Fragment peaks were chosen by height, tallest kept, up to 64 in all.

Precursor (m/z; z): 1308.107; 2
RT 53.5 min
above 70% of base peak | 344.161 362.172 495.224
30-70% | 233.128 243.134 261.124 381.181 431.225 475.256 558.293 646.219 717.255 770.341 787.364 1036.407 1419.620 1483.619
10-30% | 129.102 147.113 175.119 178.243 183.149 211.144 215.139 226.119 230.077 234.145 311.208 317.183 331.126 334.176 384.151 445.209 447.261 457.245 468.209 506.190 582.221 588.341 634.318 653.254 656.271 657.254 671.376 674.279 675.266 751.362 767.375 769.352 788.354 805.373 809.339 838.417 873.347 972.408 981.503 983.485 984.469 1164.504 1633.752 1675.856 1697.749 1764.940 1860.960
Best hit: DNTPYTIITIGFDKYGVAC[Trioxidation]NM[Oxidation]SK [possible]; else DNTPYTIITLGFDKYGVAC[Trioxidation]NM[Oxidation]SK [possible]
I/L variants: identical fragment masses.
Neutral mass: 2614.199 Da
Annotated peaks (best match):
y1-H2O: 129.102
y1: 147.113
b2: 230.077
y2: 234.145
y3-CH4SO: 317.183
b3: 331.126
int TPY-H2O: 344.161
int TPY: 362.172
y3: 381.181
y4-CH4SO: 431.225
int PYTI: 475.256
y4: 495.224
y5-CH4SO: 582.221
int PYTII: 588.341
y5: 646.219
y6-CH4SO: 653.254
b6-H2O: 674.279
b6-NH3: 675.266
y6: 717.255
b7-H2O: 787.364
b7-NH3: 788.354
b7: 805.373
y8: 873.347
y9-CH4SO: 972.408
y9: 1036.407
y10: 1164.504
y13-CH4SO: 1419.620
y13: 1483.619
y15-CH4SO: 1633.752
y15: 1697.749

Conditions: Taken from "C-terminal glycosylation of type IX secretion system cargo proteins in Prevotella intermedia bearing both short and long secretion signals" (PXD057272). The origin of the sample is Prevotella intermedia ATCC 25611 = DSM 20706. Digested with trypsin. Source instrument: Orbitrap Fusion Lumos.